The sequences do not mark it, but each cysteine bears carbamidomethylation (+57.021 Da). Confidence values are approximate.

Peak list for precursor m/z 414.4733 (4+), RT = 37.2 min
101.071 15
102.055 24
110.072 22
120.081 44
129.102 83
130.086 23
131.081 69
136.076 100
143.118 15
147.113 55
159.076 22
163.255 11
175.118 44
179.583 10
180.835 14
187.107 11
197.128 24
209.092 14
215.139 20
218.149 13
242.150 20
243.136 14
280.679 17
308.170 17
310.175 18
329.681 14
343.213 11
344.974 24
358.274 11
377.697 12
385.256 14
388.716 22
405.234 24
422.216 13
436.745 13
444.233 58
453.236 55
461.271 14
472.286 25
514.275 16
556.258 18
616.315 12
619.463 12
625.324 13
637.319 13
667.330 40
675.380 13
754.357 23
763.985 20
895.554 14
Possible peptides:
#1 GIHVETLETDKKER | 99%
Mods: none | Formula: C70H119N21O25 | Theoretical neutral mass: 1653.8686 Da | Precursor error: -2.7 ppm | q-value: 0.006 | Protein: Poly(A)-specific ribonuclease PARN (Parn, Q8VDG3) | Organism: Mus musculus
Explained peaks:
y1 175.12
y4++ 280.68
y5 675.38
y6++ 388.72
y7++ 453.24
b3 308.17
b6 637.32
y5-NH3++ 329.68
y7-H2O++ 444.23
y10-NH3++ 616.32
a2 143.12
Imm-E 102.06
Imm-H 110.07

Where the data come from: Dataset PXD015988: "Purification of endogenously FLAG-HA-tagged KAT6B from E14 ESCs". The sample under study is from Mus musculus. Digestion protease: trypsin. Instrument used: Orbitrap Fusion Lumos. Fragmentation used: HCD.